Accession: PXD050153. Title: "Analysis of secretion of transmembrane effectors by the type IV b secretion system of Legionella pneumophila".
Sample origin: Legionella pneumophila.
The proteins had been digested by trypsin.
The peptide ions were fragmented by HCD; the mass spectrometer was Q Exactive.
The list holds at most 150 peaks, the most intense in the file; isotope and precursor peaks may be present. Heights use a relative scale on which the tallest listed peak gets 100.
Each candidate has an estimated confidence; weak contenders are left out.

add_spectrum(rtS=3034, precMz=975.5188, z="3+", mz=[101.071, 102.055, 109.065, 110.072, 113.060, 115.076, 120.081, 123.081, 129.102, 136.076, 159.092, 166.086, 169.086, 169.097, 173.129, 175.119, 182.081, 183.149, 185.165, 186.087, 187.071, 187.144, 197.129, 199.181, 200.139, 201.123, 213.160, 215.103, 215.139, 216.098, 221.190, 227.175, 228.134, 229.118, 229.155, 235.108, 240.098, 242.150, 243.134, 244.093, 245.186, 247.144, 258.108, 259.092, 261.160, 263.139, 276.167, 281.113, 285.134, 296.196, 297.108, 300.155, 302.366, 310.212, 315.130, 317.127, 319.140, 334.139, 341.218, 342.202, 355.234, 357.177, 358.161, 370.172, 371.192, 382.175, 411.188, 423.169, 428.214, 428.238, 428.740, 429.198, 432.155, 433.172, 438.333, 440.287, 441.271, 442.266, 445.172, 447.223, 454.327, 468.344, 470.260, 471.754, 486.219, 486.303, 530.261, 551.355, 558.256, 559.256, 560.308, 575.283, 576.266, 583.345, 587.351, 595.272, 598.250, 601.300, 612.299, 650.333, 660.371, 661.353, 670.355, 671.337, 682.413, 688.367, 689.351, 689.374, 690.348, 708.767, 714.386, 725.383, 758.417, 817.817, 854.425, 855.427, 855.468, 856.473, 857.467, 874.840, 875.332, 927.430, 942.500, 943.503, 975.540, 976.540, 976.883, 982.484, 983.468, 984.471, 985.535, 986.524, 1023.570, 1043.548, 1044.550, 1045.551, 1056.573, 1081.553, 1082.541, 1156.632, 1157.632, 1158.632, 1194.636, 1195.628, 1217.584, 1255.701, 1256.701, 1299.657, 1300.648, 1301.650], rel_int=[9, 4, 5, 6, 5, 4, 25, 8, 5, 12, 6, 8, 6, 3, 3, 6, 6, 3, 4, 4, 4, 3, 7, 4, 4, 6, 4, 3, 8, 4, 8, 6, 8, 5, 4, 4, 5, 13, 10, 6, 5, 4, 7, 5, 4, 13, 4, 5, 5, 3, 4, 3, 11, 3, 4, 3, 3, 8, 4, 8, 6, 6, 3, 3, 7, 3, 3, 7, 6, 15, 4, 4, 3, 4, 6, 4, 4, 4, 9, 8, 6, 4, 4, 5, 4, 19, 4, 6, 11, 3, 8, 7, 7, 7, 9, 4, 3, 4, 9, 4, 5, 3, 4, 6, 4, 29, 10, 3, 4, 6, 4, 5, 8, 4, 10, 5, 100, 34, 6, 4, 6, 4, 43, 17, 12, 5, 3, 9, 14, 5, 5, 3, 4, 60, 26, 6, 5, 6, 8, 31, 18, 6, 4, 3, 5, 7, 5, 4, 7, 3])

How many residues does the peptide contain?
It contains 27 residues.

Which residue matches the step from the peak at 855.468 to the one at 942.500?
Subtraction gives 87.032, which matches the residue mass of serine (S) (87.032).

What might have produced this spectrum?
{"LQGEFLPSLANELEQVITSPGNTPITR": "confident, 99%"}

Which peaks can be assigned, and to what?
imm Q 101.071, imm E 102.055, imm F 120.081, internal-SL-28 173.129, y1 175.119, internal-VI-28 185.165, internal-QG 186.087, internal-GE 187.071, internal-IT-28 187.144, internal-IT-18 197.129, internal-QV-28 200.139, internal-SL 201.123, internal-VI 213.160, internal-IT 215.139, internal-NT 216.098, internal-QV 228.134, internal-EQ-18 240.098, b2 242.150, internal-EL 243.134, internal-NE 244.093, internal-EQ 258.108, internal-FL 261.160, y2 276.167, internal-QGE 315.130, internal-GEF 334.139, internal-QVI 341.218, internal-NEL 357.177, internal-PGNT 370.172, internal-LEQ 371.192, b4-17 411.188, b4 428.214, y8^2 428.238, y8^2 13C 428.740, internal-QVIT 442.266, internal-GEFL 447.223, internal-LEQV 470.260, y9^2 471.754, internal-NELE 486.219, y4 486.303, b5-17 558.256, b5-17 13C 559.256, b5 575.283, y5 587.351, internal-PSLANE 612.299, a6 660.371, b6-18 670.355, b6-17 671.337, b6 688.367, b6 13C 689.374, y7 758.417, y8 855.468, y8 13C 856.473, y9 942.500, y9 13C 943.503, b9 985.535, y10 1043.548, y10 13C 1044.550, y10 13C2 1045.551, b10 1056.573, y11 1156.632, y11 13C 1157.632, y11 13C2 1158.632, y12 1255.701, y12 13C 1256.701, b12 1299.657

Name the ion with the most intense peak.
Identity of m/z 855.468: y8 - the last 8 residues (PGNTPITR), charge 1+.

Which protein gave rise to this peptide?
IcmF protein (icmF, O54529), residues 407 to 433; number of other genes with the same peptide: 2.